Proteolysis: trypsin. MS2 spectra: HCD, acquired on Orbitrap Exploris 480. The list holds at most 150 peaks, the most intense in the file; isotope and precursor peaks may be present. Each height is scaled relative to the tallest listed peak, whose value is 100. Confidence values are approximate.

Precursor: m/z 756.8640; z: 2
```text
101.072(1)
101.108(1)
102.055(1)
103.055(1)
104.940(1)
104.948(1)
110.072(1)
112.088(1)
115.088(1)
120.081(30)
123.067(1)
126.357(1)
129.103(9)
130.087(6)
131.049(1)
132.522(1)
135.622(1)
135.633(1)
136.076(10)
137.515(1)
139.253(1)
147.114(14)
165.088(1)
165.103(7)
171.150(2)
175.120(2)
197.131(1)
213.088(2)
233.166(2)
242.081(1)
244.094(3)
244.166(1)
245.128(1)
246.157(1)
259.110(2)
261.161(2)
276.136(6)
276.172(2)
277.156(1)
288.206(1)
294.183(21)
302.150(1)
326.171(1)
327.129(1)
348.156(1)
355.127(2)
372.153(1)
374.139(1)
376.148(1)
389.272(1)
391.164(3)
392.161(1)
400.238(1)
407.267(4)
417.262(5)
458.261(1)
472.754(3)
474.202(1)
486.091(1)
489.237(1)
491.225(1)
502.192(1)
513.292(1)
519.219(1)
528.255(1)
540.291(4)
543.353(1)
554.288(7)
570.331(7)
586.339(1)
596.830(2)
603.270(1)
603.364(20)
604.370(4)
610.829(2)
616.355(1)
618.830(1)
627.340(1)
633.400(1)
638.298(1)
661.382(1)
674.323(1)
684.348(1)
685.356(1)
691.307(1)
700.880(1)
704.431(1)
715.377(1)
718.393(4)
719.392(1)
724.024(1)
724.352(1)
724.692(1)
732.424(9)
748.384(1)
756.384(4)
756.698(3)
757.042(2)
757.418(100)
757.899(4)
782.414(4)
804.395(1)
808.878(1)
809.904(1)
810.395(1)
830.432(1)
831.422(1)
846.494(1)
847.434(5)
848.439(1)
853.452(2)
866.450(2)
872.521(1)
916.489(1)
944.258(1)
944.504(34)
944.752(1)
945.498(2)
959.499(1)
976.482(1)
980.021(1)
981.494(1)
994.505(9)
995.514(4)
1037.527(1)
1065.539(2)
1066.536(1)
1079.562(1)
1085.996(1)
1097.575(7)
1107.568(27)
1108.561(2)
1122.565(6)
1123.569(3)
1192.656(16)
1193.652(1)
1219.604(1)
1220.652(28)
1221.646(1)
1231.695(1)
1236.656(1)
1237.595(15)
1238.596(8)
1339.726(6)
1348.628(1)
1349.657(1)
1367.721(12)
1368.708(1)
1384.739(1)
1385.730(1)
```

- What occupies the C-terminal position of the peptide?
  The residue is arginine (R).

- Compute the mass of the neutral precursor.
  M = (m/z − 1.00728) × 2 = 1511.713 Da.

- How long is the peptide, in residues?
  Length: 13 residues.

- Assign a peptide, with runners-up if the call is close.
  FQDGAFEDPFLAR (99%)

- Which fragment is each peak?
  101.072 is imm Q, 102.055 is imm E, 112.088 is imm R-NH3, 120.081 is imm F, 175.120 is y1, 244.094 is internal DGA, 246.157 is y2, 259.110 is b2-NH3, 276.136 is b2, 348.156 is internal AFE, 372.153 is internal QDGA, 374.139 is b3-NH3, 391.164 is b3, 491.225 is a5, 502.192 is b5-NH3, 519.219 is b5, 586.339 is y5-NH3, 603.364 is y5, 604.370 is y5 M+1, 674.323 is y12-H2O²⁺, 718.393 is y6, 719.392 is y6 M+1, 847.434 is y7, 848.439 is y7 M+1, 994.505 is y8, 995.514 is y8 M+1, 1065.539 is y9, 1066.536 is y9 M+1, 1122.565 is y10, 1123.569 is y10 M+1, 1237.595 is y11, 1238.596 is y11 M+1, 1348.628 is y12-NH3
Probable co-eluting peptide: LFRPFAPDYLFK, charge 2, m/z 757.42; its peaks: 147.114 is y1, 261.161 is b2, 294.183 is y2, 407.267 is y3, 417.262 is b3, 570.331 is y4, 661.382 is b5, 685.356 is y5, 732.424 is b6, 782.414 is y6, 853.452 is y7, 944.504 is b8, 1097.575 is y9, 1107.568 is b9, 1220.652 is b10, 1367.721 is b11